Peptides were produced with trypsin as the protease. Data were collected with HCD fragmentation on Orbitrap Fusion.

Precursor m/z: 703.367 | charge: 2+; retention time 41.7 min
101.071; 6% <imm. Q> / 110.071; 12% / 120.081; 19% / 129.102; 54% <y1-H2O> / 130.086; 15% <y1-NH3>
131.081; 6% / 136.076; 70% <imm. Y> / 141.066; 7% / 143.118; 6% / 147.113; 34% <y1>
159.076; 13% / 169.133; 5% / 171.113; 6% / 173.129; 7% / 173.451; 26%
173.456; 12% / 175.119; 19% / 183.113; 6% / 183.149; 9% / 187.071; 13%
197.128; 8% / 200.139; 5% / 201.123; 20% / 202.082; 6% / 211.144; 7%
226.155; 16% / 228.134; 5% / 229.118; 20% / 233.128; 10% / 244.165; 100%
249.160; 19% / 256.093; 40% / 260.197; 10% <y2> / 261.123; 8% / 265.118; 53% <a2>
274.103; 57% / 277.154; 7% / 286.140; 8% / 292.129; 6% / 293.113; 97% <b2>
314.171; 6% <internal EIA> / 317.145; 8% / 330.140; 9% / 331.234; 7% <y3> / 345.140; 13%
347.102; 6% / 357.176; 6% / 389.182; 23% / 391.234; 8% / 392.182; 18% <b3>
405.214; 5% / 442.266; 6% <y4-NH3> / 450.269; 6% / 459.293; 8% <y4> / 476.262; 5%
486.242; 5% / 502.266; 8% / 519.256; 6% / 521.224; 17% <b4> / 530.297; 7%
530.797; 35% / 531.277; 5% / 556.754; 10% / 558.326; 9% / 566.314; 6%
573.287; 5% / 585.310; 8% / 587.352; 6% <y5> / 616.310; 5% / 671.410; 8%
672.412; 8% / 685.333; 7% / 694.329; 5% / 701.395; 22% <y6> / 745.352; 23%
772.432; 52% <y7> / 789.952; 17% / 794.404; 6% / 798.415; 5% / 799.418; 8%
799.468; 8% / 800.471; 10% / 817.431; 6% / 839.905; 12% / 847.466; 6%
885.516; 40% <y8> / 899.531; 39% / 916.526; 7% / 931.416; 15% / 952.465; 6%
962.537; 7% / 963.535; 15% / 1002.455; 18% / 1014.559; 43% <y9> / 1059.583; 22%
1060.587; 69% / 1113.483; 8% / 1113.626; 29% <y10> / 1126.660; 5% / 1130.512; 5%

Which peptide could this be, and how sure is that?
YEVEIANQQALK
Reliability: 0.99
Other contenders: none found

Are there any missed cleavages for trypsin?
No, none.

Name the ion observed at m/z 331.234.
Ion: y3. m/z: 331.234. Corresponds to the last 3 residues (ALK), charge 1+.

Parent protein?
Band 7 domain-containing protein (CFH80_08000, A0A2D3W3A1, Sulfurospirillum cavolei), residues 257 to 268 (other genes whose proteins hold it: 1).

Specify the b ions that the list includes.
b2, b3 and b4.